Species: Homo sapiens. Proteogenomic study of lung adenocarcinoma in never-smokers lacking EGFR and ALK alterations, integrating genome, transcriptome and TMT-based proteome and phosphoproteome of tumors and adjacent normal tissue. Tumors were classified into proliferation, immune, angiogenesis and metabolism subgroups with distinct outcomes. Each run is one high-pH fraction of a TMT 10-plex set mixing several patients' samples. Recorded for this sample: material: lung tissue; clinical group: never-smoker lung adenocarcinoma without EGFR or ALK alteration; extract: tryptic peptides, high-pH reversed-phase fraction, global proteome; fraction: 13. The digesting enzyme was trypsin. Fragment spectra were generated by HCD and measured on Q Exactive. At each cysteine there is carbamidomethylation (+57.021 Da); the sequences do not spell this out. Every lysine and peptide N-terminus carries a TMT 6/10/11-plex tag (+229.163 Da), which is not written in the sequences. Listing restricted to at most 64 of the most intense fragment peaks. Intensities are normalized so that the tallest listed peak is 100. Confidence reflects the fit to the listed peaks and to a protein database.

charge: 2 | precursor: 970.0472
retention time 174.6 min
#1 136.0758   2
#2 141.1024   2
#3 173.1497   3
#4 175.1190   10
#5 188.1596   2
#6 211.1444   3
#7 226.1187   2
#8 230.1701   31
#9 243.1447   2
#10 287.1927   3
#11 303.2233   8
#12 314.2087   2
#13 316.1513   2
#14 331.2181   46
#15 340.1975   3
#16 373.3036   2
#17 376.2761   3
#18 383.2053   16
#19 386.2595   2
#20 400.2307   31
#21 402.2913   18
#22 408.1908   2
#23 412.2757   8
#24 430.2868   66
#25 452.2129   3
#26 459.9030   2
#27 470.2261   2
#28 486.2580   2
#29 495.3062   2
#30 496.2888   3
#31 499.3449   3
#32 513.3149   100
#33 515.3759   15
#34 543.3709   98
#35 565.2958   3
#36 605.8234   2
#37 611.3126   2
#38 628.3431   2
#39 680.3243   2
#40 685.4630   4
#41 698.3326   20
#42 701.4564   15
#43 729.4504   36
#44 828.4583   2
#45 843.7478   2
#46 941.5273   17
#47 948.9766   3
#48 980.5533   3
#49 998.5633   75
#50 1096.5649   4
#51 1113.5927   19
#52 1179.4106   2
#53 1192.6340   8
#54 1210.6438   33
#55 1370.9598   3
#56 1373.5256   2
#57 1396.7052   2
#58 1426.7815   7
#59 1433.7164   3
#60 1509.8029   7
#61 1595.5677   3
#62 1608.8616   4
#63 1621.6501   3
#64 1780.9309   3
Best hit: TVLWPN(+0.98)GLSLDIPAGR, probability 99%
PTMs: deamidation on N6 | Elemental formula: C86[13C]4H144N21[15N]O25 | Theoretical neutral mass: 1938.0778 Da | Precursor error: +1.1 ppm | Matched intensity: 78% | Cleavages seen: 11 of 15 | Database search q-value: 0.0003 | Species: Homo sapiens | Measured neutral mass: 1938.080 Da | Order taken from the database: G7-L8, S9-L10, P13-G15
Interpreted peaks:
175.12 y_1
211.14 IP internal
226.12 PAG internal
230.17 cleaved tag
303.22 a_1
314.21 LSL internal
316.15 SLD internal
331.22 b_1
383.21 y_4-NH3
400.23 y_4
402.29 a_2
412.28 b_2-H2O
430.29 b_2
470.23 PN(+0.98)GLS internal
496.29 y_5-NH3
513.31 y_5
515.38 a_3
543.37 b_3
605.82 y_12++
611.31 y_6-NH3
628.34 y_6
701.46 a_4
729.45 b_4
828.46 y_8
941.53 b_6
1096.56 y_11-NH3
1113.59 y_11
1192.63 y_12-H2O
1210.64 y_12
1426.78 b_11
1509.80 y_14